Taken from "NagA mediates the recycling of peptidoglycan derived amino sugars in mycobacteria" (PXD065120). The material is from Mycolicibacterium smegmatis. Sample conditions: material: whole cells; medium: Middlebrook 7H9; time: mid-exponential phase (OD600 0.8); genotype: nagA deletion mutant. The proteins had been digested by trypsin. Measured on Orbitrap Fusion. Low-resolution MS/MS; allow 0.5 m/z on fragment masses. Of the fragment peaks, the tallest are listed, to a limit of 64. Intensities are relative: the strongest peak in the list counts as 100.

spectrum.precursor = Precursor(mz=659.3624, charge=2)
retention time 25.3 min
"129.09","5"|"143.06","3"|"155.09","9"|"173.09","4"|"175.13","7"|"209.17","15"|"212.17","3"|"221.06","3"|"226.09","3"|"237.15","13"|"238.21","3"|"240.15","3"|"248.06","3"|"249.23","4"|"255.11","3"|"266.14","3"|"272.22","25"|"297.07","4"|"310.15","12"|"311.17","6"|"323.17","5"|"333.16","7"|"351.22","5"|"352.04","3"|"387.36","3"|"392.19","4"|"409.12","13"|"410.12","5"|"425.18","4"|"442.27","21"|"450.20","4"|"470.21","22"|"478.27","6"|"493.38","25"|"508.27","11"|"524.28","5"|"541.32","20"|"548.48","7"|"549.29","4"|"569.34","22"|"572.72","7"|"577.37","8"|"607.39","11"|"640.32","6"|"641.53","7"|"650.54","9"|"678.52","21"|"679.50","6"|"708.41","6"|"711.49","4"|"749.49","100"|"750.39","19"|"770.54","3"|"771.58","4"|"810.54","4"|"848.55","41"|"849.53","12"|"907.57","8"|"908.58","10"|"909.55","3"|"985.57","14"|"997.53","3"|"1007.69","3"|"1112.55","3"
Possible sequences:
1. FGQHVAAVVHPR (very high)
Monoisotopic mass: 1316.7102 Da; Mass error: +0.0 ppm; Explained intensity: 68%; Cleavages seen: 9 of 11; Order taken from the database: F1-Q3
What each peak is:
175.13: y(1)
255.11: y(2)-NH3
272.22: y(2)
333.16: b(3)
392.19: y(3)-NH3
409.12: y(3)
410.12: y(3)+i
442.27: a(4)
470.21: b(4)
493.38: y(9)^2
508.27: y(4)
541.32: a(5)
569.34: b(5)
607.39: y(5)
640.32: b(6)
650.54: parent-H2O^2
678.52: y(6)
679.50: y(6)+i
711.49: b(7)
749.49: y(7)
750.39: y(7)+i
810.54: b(8)
848.55: y(8)
849.53: y(8)+i
909.55: b(9)
985.57: y(9)